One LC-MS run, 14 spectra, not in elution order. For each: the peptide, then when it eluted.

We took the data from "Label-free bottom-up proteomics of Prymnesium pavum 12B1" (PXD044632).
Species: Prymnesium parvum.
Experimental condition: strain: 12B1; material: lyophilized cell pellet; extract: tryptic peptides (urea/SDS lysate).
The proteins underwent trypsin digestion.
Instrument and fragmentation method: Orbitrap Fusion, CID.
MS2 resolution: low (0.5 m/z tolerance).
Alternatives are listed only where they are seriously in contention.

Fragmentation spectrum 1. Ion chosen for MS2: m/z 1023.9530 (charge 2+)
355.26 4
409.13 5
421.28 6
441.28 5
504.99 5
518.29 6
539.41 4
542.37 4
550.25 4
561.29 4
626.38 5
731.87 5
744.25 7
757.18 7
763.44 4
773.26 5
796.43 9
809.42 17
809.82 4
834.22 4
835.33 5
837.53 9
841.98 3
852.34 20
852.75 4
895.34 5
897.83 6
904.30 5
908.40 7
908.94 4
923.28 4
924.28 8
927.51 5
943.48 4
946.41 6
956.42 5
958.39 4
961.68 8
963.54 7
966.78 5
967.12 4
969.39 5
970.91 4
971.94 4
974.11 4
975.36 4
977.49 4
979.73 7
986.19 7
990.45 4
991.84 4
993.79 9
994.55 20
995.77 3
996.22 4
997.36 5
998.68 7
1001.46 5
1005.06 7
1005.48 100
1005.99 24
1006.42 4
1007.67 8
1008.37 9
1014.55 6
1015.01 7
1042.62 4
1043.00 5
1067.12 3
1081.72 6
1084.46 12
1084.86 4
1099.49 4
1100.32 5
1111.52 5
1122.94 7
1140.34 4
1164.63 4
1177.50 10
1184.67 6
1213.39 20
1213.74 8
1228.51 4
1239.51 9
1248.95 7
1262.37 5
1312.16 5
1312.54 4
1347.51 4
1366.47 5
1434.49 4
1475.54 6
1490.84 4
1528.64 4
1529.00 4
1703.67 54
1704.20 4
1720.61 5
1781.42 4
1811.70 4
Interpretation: FPVPMYVEC[+57.0215]DQYGSQAR [0.98]
Peak annotations: b4 at 441.28, y5 at 518.29, y7 at 809.42, y14^2+ at 852.34, y8 at 924.28, b8 at 963.54, y9 at 1084.46, y10 at 1213.39, y11 at 1312.54, b11 at 1366.47, y12 at 1475.54, y14 at 1703.67
Retention time: 90.1 min

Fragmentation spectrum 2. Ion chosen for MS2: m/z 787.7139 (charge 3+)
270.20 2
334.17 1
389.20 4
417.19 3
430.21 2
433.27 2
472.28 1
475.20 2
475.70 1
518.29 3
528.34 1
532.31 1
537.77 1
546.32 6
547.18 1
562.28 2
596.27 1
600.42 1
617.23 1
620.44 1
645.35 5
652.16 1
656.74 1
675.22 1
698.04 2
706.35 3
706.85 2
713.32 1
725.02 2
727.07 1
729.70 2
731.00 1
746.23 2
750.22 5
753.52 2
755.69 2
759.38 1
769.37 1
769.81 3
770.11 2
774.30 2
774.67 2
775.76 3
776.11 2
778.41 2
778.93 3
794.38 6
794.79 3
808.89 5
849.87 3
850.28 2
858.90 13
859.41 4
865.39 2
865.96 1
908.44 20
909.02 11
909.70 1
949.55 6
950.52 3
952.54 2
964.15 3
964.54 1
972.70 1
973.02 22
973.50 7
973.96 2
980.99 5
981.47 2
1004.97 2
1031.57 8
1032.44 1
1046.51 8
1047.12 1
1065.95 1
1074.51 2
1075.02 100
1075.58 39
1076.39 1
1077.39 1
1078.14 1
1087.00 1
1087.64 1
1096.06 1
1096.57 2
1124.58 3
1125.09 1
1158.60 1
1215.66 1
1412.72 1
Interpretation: IVGFEVEPSSIEHEYSQPWK [0.99]
Peak annotations: b3 at 270.20, b4 at 417.19, y3 at 430.21, a5 at 518.29, b5 at 546.32, b5 isotope at 547.18, b7 at 774.30, y13^2+ at 794.38, y14^2+ or b15^2+ at 858.90, y15^2+ at 908.44, y16-18^2+ at 964.15, y16^2+ at 973.02, y17^2+ at 1046.51, y8 at 1074.51, y18^2+ at 1075.02, y19^2+ at 1124.58
Retention time: 97.1 min

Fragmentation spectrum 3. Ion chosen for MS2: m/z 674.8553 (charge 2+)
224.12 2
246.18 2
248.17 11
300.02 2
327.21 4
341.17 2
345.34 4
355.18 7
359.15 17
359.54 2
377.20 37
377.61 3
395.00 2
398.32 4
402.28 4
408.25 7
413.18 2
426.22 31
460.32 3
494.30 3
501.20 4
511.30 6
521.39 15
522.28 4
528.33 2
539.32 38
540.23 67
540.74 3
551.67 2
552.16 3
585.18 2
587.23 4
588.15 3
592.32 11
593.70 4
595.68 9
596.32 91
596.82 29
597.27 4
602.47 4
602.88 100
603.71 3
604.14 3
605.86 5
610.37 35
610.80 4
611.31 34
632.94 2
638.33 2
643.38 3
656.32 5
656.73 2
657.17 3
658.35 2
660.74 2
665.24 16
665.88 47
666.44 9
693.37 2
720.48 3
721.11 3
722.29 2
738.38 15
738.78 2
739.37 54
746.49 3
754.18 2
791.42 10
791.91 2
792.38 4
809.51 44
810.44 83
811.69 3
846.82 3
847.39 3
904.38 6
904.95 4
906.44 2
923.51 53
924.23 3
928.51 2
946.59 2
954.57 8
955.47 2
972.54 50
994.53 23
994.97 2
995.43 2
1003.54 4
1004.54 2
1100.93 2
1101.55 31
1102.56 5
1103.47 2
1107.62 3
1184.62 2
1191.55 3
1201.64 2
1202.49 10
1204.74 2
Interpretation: GSPLALAQAYETK [0.99]
Peak annotations: b3-18 at 224.12, y2 at 248.17, a4 at 327.21, b4 at 355.18, y3-18 at 359.15, y3 at 377.20, a5 at 398.32, b5-18 at 408.25, b5 at 426.22, a6 at 511.30, b6-18 at 521.39, b6 at 539.32, y4 at 540.23, b7-18 at 592.32, y11^2+ at 602.88, b7 at 610.37, p-18^2+ at 665.88, b8-18 at 720.48, b8 at 738.38, y6 at 739.37, b9-18 at 791.42, b9 at 809.51, y7 at 810.44, y8 at 923.51, b10-18 at 954.57, b10 at 972.54, y9 at 994.53, b11 at 1101.55, b11 isotope at 1102.56, y10 at 1107.62, b12-18 at 1184.62, b12 at 1202.49, y11 at 1204.74
Retention time: 81.1 min

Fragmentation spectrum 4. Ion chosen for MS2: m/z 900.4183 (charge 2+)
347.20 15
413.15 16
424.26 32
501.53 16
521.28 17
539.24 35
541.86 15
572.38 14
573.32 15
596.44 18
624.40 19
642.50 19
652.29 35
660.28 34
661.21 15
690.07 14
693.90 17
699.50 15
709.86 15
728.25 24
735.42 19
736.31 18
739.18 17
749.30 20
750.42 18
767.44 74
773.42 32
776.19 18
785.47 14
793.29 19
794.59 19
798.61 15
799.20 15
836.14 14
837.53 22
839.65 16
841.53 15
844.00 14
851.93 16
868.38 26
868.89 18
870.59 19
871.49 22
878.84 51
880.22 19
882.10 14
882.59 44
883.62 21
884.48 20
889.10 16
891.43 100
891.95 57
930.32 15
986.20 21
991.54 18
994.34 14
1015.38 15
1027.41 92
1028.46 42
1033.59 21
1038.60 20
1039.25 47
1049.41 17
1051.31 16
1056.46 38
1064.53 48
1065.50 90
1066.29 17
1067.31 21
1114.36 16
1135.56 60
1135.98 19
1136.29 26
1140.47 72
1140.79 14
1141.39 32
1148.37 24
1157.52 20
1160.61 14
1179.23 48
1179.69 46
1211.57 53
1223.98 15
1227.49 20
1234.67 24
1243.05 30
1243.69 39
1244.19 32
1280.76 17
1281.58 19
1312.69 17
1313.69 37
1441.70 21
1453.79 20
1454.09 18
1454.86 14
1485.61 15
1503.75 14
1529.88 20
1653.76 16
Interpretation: LASSETALEMDLDYNK [0.99]
Peak annotations: y3 at 424.26, y4 at 539.24, y5 at 652.29, b7 at 660.28, b7 isotope at 661.21, y6-18 at 749.30, y6 at 767.44, b8 at 773.42, y15^2+ at 844.00, p-18^2+ at 891.43, b10-18 at 1015.38, y8 at 1027.41, y8 isotope at 1028.46, b10 at 1033.59, y9 at 1140.47, b11 at 1148.37, y10 at 1211.57, y11 at 1312.69, y12 at 1441.70, b15 at 1653.76
Retention time: 85.9 min

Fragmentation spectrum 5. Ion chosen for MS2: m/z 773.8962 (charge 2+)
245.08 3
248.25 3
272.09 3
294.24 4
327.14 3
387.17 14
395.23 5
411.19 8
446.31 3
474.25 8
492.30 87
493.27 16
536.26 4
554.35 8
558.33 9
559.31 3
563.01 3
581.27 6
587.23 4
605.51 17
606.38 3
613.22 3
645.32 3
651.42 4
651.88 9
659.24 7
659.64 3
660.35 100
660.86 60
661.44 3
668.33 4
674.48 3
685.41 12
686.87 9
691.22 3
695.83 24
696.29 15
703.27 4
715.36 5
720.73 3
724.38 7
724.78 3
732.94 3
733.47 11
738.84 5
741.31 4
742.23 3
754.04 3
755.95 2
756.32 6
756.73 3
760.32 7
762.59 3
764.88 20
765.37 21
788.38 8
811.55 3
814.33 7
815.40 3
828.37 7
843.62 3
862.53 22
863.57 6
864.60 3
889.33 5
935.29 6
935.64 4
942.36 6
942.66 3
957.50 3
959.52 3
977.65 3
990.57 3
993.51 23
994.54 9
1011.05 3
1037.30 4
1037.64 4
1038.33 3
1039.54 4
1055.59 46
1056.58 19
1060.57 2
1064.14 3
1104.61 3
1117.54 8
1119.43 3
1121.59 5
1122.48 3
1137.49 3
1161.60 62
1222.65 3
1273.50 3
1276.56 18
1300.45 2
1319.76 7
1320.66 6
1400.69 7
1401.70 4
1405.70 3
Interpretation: VGAPTQMEQLPTFK [0.99]
Peak annotations: y2 at 294.24, y3 at 395.23, y4-18 at 474.25, y4 at 492.30, y4 isotope at 493.27, b6-18 at 536.26, b6 at 554.35, y5 at 605.51, y5 isotope at 606.38, y11^2+ at 660.35, b7-17 at 668.33, b7 at 685.41, y12-18^2+ at 686.87, y12^2+ at 695.83, y6 at 733.47, p-18^2+ at 764.88, b8 at 814.33, b8 isotope at 815.40, y7 at 862.53, y7 isotope at 863.57, y8 at 993.51, y8 isotope at 994.54, b10-18 at 1037.64, b10 at 1055.59, b10 isotope at 1056.58, y9-17 at 1104.61, y9 at 1121.59, y9 isotope at 1122.48, y10 at 1222.65, y11 at 1319.76, y11 isotope at 1320.66, b13 at 1400.69, b13 isotope at 1401.70
Retention time: 82.9 min

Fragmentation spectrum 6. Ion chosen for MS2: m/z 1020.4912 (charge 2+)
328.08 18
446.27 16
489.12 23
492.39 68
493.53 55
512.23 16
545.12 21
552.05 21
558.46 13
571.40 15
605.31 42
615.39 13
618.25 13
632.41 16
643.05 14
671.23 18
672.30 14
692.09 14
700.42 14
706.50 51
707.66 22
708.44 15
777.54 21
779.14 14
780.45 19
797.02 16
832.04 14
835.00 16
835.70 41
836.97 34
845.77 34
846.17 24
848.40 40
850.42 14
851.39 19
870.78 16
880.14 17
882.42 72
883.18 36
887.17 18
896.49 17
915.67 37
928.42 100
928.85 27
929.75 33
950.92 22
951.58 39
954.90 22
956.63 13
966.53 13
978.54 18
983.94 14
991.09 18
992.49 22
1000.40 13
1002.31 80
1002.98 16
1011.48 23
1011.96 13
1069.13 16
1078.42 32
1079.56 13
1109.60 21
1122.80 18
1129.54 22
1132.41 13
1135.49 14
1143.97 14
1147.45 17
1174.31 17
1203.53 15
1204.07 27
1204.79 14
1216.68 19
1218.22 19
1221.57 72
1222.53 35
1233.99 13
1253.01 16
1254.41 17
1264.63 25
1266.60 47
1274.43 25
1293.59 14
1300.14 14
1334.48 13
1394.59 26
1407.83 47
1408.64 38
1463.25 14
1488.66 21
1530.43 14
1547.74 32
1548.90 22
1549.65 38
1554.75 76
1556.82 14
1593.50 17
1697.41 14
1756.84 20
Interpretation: LGEGEFWGDSNAATIGFLR [0.99]
Peak annotations: y4 at 492.39, y5 at 605.31, b6-18 at 615.39, y6 at 706.50, y6 isotope at 707.66, y7 at 777.54, y8 at 848.40, p-18^2+ at 1011.48, b10 at 1078.42, b10 isotope at 1079.56, y12 at 1221.57, y12 isotope at 1222.53, b13 at 1334.48, y13 at 1407.83, y13 isotope at 1408.64, y14 at 1554.75
Retention time: 106.0 min

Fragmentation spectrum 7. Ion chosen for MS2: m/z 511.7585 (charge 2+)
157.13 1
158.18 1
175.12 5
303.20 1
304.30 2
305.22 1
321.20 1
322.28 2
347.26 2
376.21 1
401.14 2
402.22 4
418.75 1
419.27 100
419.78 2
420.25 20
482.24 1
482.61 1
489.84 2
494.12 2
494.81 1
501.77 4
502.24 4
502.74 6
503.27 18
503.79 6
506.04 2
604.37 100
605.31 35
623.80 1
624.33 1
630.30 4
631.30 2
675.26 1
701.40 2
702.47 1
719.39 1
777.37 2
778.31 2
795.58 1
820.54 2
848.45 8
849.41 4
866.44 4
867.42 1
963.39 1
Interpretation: RFDPNFAR [0.99]
Peak annotations: y1 at 175.12, b2 at 304.30, b3-17 at 402.22, b3 at 419.27, p-18^2+ at 502.74, y5 at 604.37, y5 isotope at 605.31, b5 at 630.30, y6-18 at 701.40, y6-18 isotope at 702.47, b6 at 777.37, b7 at 848.45, y7 at 866.44, y7 isotope at 867.42
Retention time: 41.8 min

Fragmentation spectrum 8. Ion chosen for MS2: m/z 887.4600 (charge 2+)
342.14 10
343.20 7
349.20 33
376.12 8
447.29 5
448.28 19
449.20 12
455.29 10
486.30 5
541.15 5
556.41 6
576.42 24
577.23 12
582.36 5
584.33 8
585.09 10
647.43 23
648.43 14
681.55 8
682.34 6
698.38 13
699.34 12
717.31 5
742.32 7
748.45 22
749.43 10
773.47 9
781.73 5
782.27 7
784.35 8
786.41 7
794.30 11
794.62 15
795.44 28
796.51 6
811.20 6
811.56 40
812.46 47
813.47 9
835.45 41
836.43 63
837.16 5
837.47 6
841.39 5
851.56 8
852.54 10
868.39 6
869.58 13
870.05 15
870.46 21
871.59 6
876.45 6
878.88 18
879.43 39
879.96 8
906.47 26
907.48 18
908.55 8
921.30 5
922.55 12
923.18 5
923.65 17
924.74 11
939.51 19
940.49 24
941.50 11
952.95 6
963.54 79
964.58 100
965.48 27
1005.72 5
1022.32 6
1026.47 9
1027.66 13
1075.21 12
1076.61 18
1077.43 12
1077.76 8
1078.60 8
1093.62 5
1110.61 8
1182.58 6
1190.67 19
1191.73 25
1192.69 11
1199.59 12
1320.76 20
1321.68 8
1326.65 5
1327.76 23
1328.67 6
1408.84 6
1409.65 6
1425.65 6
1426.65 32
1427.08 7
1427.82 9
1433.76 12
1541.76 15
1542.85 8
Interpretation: IVELENLGASTAQVDSK [0.99]
Peak annotations: b3 at 342.14, y3 at 349.20, y4 at 448.28, b4 at 455.29, a5 at 556.41, y5 at 576.42, y5 isotope at 577.23, b5 at 584.33, y6 at 647.43, b6 at 698.38, y7 at 748.45, y7 isotope at 749.43, b7 at 811.56, y8 at 835.45, b8-17 at 851.56, b8 at 868.39, p-17^2+ at 879.43, y9 at 906.47, y9 isotope at 907.48, b9-17 at 922.55, b9 at 939.51, y10 at 963.54, b10 at 1026.47, y11 at 1076.61, y11 isotope at 1077.43, b11-17 at 1110.61, y12 at 1190.67, b13 at 1326.65, b14-17 at 1408.84, b14-17 isotope at 1409.65
Retention time: 79.1 min

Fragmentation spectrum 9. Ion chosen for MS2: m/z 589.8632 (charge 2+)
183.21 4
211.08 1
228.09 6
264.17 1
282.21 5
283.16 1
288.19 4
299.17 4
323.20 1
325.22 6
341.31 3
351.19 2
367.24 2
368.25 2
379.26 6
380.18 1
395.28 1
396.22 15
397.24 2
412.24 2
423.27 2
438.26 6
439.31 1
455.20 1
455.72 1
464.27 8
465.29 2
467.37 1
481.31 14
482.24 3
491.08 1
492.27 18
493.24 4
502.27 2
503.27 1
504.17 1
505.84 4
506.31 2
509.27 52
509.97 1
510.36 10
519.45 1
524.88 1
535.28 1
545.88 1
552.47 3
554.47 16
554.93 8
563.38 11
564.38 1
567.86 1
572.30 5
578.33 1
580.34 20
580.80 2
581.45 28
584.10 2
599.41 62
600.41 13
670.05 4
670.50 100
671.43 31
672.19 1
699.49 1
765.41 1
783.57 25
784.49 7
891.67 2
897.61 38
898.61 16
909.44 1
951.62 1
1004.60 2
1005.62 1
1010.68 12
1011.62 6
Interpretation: APINIAPTLLR [0.99]
Peak annotations: b3 at 282.21, y2 at 288.19, b4-17 at 379.26, b4-17 isotope at 380.18, b4 at 396.22, b4 isotope at 397.24, a5 at 481.31, b5-17 at 492.27, b5-17 isotope at 493.24, y4 at 502.27, y9^2+ at 505.84, b5 at 509.27, a6 at 552.47, y10^2+ at 554.47, b6-17 at 563.38, b6-17 isotope at 564.38, b6 at 580.34, p-18^2+ at 580.80, y5 at 599.41, y5 isotope at 600.41, y6 at 670.50, y6 isotope at 671.43, y7 at 783.57, y7 isotope at 784.49, b9 at 891.67, y8 at 897.61, y8 isotope at 898.61, b10 at 1004.60, b10 isotope at 1005.62, y9 at 1010.68, y9 isotope at 1011.62
Retention time: 86.9 min

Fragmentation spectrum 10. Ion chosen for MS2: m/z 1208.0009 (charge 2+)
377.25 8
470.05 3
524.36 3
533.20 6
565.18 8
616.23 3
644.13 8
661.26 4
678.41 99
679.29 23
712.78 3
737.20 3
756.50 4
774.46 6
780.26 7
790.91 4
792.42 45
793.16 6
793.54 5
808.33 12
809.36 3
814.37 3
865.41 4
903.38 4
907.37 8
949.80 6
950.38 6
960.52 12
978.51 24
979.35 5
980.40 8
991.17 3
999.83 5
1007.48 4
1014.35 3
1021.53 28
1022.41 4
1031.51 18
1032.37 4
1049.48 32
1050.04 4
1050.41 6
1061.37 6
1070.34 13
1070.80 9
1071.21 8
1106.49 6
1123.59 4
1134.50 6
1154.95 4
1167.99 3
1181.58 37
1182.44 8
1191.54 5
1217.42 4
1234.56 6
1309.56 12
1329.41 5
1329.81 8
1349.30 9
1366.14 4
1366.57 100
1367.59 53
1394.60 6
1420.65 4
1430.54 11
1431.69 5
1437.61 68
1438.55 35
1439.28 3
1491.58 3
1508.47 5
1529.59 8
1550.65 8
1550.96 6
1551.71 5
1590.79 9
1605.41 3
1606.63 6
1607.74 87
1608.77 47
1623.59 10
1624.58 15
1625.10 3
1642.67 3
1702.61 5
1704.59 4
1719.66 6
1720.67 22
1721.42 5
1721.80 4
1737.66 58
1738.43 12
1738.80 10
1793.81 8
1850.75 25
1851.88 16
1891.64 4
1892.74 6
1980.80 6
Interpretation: FQC[+57.0215]EGWGLAGQC[+57.0215]NDNPGFMAR [0.99]
Peak annotations: y3 at 377.25, y4 at 524.36, b4 at 565.18, y6-17 at 661.26, y6 at 678.41, y6 isotope at 679.29, y7-18 at 774.46, a6 at 780.26, y7 at 792.42, b6 at 808.33, b6 isotope at 809.36, b7 at 865.41, y8 at 907.37, a8 at 950.38, b8-18 at 960.52, b8 at 978.51, b8 isotope at 979.35, y9 at 1021.53, y9 isotope at 1022.41, b9-18 at 1031.51, b9 at 1049.48, y19^2+ at 1070.34, b10 at 1106.49, y20^2+ at 1134.50, y10 at 1181.58, y10 isotope at 1182.44, b11 at 1234.56, y11 at 1309.56, y12 at 1366.57, y12 isotope at 1367.59, b12 at 1394.60, y13-17 at 1420.65, y13 at 1437.61, y13 isotope at 1438.55, b13-17 at 1491.58, y14 at 1550.65, y15-17 at 1590.79, b14-17 at 1606.63, y15 at 1607.74, y15 isotope at 1608.77, b14 at 1623.59, b15-18 at 1719.66, b15-17 at 1720.67, b15 at 1737.66, y16 at 1793.81, y17 at 1850.75, y17 isotope at 1851.88, b17 at 1891.64
Retention time: 94.6 min

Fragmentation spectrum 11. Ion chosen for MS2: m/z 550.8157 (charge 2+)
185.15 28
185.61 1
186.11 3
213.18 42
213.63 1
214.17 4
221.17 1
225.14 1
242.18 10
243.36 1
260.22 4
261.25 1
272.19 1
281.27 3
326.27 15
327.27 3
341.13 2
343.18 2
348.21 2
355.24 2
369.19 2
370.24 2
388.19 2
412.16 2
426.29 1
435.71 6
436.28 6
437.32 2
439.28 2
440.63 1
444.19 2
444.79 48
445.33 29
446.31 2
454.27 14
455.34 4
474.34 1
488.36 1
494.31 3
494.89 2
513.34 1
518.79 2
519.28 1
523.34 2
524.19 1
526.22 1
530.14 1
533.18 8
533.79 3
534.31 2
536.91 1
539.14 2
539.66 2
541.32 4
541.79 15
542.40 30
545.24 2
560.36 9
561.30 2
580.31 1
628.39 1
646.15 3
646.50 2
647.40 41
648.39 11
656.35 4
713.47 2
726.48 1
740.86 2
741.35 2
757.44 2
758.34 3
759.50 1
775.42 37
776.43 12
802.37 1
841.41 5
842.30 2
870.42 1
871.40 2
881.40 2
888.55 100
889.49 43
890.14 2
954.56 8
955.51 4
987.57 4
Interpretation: IVLQSDGQLK [0.99]
Peak annotations: a2 at 185.15, b2 at 213.18, y2-18 at 242.18, y2 at 260.22, b3 at 326.27, b4-18 at 436.28, y8^2+ at 444.79, y4 at 445.33, y4 isotope at 446.31, b4 at 454.27, b4 isotope at 455.34, y9^2+ at 494.31, b5 at 541.32, p-18^2+ at 541.79, y5 at 560.36, y5 isotope at 561.30, y6 at 647.40, y6 isotope at 648.39, b6 at 656.35, y7-17 at 758.34, y7-17 isotope at 759.50, y7 at 775.42, y7 isotope at 776.43, b8 at 841.41, b8 isotope at 842.30, y8-17 at 871.40, y8 at 888.55, y8 isotope at 889.49, b9 at 954.56, b9 isotope at 955.51, y9 at 987.57
Retention time: 50.1 min

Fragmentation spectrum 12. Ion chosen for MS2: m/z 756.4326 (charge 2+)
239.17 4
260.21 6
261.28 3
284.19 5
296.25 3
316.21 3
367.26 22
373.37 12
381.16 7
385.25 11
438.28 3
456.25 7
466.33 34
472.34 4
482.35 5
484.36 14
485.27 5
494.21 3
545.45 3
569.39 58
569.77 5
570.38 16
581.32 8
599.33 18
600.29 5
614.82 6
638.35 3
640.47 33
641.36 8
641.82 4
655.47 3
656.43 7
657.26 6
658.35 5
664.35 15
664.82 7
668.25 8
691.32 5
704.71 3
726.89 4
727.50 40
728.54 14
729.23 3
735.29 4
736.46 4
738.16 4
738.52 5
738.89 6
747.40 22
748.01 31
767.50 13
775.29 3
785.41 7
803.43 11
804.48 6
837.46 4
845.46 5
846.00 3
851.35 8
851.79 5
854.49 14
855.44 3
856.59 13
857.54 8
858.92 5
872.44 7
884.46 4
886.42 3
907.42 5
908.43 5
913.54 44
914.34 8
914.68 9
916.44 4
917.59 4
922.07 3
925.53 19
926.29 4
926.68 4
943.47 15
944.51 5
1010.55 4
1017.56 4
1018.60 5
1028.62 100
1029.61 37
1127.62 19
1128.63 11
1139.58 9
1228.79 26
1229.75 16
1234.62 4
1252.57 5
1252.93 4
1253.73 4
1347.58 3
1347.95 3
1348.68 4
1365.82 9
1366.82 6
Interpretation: LAVTVDGESAPVLLK [0.99]
Peak annotations: y2 at 260.21, b3 at 284.19, b4-18 at 367.26, y3 at 373.37, b4 at 385.25, a5 at 456.25, b5-18 at 466.33, y4 at 472.34, b5 at 484.36, b5 isotope at 485.27, y5 at 569.39, b6-18 at 581.32, b6 at 599.33, b6 isotope at 600.29, y12^2+ at 614.82, b7-18 at 638.35, y6 at 640.47, y6 isotope at 641.36, b7 at 656.43, y13^2+ at 664.35, y7 at 727.50, y7 isotope at 728.54, p-18^2+ at 747.40, b8-18 at 767.50, b8 at 785.41, b9-18 at 854.49, b9-18 isotope at 855.44, y8 at 856.59, y8 isotope at 857.54, b9 at 872.44, y9 at 913.54, y9 isotope at 914.34, b10-18 at 925.53, b10 at 943.47, b10 isotope at 944.51, y10-18 at 1010.55, y10 at 1028.62, y10 isotope at 1029.61, y11 at 1127.62, y11 isotope at 1128.63, b12 at 1139.58, y12 at 1228.79, y12 isotope at 1229.75, b13-18 at 1234.62, b14 at 1365.82, b14 isotope at 1366.82
Retention time: 87.5 min

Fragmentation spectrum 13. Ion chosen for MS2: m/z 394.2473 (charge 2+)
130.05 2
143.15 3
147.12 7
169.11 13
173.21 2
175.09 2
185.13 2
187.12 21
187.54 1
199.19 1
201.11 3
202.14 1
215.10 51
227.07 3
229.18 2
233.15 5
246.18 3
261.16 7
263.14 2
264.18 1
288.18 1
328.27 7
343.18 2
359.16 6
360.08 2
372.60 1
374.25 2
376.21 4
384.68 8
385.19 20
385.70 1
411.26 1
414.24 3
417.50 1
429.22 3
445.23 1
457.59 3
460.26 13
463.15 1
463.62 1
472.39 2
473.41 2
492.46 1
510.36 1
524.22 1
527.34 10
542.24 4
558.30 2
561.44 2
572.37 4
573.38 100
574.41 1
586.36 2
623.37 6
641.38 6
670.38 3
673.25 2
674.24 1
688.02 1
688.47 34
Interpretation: VDLTLVK [0.99]
Peak annotations: y1-17 at 130.05, y1 at 147.12, a2 at 187.12, b2 at 215.10, y2 at 246.18, b3 at 328.27, y3 at 359.16, y3 isotope at 360.08, p-18^2+ at 385.19, b4 at 429.22, y4 at 460.26, b5 at 542.24, y5 at 573.38, y5 isotope at 574.41, b6-18 at 623.37, b6 at 641.38, y6-18 at 670.38, y6 at 688.47
Retention time: 61.3 min

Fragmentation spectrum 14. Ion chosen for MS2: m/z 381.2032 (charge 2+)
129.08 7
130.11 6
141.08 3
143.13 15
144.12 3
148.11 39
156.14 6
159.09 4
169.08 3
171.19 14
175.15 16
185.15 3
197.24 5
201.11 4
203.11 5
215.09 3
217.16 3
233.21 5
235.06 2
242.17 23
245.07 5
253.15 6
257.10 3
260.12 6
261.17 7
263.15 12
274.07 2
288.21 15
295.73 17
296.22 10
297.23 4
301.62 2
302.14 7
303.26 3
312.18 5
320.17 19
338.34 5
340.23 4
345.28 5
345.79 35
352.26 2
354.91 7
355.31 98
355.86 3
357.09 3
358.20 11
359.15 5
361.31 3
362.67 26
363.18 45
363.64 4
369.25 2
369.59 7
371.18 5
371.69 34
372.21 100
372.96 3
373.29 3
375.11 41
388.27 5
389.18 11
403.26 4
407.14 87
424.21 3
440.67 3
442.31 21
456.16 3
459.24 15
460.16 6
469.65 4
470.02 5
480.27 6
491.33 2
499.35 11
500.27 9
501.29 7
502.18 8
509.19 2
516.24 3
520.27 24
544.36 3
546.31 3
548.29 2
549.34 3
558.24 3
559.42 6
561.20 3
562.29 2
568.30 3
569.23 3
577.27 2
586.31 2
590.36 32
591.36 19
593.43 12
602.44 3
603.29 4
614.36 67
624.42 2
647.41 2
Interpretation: KLLSGDE [0.99]
Peak annotations: y1 at 148.11, b2 at 242.17, y2 at 263.15, y3-18 at 302.14, y3 at 320.17, b3-17 at 338.34, b3 at 355.31, p-18^2+ at 372.21, y4-18 at 389.18, y4 at 407.14, b4 at 442.31, b5 at 499.35, y5 at 520.27, b6 at 614.36
Retention time: 21.9 min